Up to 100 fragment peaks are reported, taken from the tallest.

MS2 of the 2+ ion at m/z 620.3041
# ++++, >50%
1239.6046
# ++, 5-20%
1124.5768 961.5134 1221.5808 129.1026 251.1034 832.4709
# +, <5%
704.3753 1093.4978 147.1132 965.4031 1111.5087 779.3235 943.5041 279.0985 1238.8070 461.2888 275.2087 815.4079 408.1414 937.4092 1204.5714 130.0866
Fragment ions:
* 147.1132 = y1
* 275.2087 = y2
* 461.2888 = y3
* 704.3753 = y5
* 832.4709 = y6
* 961.5134 = y7
* 1124.5768 = y8
* 279.0985 = b2
* 408.1414 = b3
* 779.3235 = b6
* 965.4031 = b7
* 1093.4978 = b8
* 129.1026 = y1-H2O
* 130.0866 = y1-NH3
* 943.5041 = y7-H2O
* 251.1034 = a2
* 937.4092 = a7
* 1239.6046 = precursor
Proposed sequence: DYEKNEWKK
P(correct): 99%
Alternatives: -
PTMs: none
Formula: C56H82N14O18
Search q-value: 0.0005
Measured neutral mass: 1238.594 Da
Residues whose order the peaks leave open: N5-E6

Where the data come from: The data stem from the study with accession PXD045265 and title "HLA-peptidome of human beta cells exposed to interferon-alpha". The specimen is from Homo sapiens. HLA-I immunoprecipitation with W6/32 antibody, peptides eluted in 10% acetic acid, fractionated by RP-HPLC (odd/even pools), analysed on Ultimate 3000 RSLCnano with Fusion Lumos, C18 column, DDA, label-free. The sample: strain: ECN90 beta-cell line; material: pancreatic beta cells; treatment: interferon-alpha; fraction: even HPLC fractions pool. The analysis was done without digesting the sample with a protease.